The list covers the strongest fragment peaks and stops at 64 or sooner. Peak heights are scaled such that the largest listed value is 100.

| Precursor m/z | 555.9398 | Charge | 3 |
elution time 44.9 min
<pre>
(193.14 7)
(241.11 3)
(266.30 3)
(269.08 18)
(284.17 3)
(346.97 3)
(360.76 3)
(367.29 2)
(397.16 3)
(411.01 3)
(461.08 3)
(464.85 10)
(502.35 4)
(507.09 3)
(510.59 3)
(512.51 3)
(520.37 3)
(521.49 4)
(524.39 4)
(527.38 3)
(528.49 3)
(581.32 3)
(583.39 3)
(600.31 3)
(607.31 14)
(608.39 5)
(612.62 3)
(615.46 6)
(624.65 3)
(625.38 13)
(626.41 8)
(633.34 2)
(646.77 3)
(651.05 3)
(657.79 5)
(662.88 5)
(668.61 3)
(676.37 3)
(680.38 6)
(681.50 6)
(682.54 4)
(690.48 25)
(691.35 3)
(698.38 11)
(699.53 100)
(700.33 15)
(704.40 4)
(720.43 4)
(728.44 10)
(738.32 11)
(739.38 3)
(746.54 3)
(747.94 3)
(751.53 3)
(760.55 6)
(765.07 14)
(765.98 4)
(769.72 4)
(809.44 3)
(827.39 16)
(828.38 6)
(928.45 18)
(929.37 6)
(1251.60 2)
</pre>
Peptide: HMPTGTLTES(fo)WLHK
Match confidence: 90%
Modified residues: formylation on S10
Mass error: -0.3 ppm
Share of listed intensity explained: 65%
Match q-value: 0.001
Species: Trypanosoma cruzi
Measured neutral mass: 1664.798 Da
Peak assignments:
a2 241.11
b2 269.08
y2 284.17
y3 397.16
y7++ 464.85
y8++ 521.49
y4 583.39
y10++ 600.31
b6-H2O 607.31
b6-H2O isotope 608.39
b6 625.38
y11++ 651.05
y5-H2O 680.38
y12-H2O++ 690.48
y5 698.38
y12++ 699.53
b7 738.32
b7 isotope 739.38
y13++ 765.07
y6-H2O 809.44
y6 827.39
y6 isotope 828.38
y7 928.45
y7 isotope 929.37

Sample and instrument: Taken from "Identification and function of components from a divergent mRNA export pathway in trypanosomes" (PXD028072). Sample organism: Trypanosoma cruzi Dm28c. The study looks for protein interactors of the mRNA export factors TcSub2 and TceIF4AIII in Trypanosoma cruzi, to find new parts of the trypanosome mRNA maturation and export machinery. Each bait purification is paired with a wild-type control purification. Sample details: strain: Dm28c; treatment: pull-down bait TcSub2. The proteins had been digested by trypsin. MS instrument: LTQ Orbitrap XL ETD. The fragment scans are low resolution (about ±0.5 m/z).